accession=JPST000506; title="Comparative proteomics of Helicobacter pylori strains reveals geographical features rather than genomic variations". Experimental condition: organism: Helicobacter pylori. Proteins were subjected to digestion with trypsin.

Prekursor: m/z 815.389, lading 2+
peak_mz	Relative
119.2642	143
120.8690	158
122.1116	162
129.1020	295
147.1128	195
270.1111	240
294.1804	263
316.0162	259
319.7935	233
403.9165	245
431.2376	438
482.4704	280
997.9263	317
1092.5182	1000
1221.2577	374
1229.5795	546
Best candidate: ESALHSMQDSLHFK
ID confidence: 90%
Modifications: none
Elemental formula: C70H108N20O23S
Calculated monoisotopic mass: 1628.7617 Da
Backbone bonds with an ion: 5 of 13
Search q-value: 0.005
Measured neutral mass: 1628.763 Da
Fragment annotation: y1-H2O (129.1020), y1 (147.1128), b3-H2O (270.1111), y2 (294.1804), y3 (431.2376), y9 (1092.5182), y10 (1229.5795)